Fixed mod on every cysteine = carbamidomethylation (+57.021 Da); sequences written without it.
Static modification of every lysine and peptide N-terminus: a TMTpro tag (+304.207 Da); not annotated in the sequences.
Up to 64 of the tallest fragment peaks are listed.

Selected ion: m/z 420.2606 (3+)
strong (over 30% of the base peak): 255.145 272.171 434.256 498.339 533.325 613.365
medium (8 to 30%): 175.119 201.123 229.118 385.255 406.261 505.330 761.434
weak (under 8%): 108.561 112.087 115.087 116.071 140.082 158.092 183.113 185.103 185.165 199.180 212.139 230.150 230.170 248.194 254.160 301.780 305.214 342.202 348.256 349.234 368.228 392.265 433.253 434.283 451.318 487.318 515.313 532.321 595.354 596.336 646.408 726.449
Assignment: EVIDIIPR
Posterior probability: 99%
PTMs: only the fixed ones
Monoisotopic mass: 1257.7617 Da
Error: -1.4 ppm
Explained intensity: 90%
Residues whose order the peaks leave open: none
Fragment annotation:
112.09	imm. R-NH3
158.09	y1-NH3
175.12	y1
201.12	internal-ID-CO
229.12	internal-ID
254.16	y2-H2O
255.15	y2-NH3
272.17	y2
305.21	whole tag
342.20	internal-IDI
368.23	y3-NH3
385.26	y3
406.26	a1
434.26	b1
498.34	y4
505.33	a2
515.31	b2-H2O
533.33	b2
595.35	y5-H2O
596.34	y5-NH3
613.37	y5
646.41	b3
726.45	y6
761.43	b4

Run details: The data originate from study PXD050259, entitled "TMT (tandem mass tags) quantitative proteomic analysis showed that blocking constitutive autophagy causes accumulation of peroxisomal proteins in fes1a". The sample is from Arabidopsis thaliana. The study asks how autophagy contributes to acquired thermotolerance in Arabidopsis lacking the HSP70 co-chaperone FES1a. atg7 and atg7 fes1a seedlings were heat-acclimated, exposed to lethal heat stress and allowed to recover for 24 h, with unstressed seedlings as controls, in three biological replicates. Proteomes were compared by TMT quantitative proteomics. Recorded for this sample: material: seedlings; medium: MS solid medium. Peptides were produced with trypsin as the protease. The spectra come from Q Exactive HF, and fragmentation was by HCD.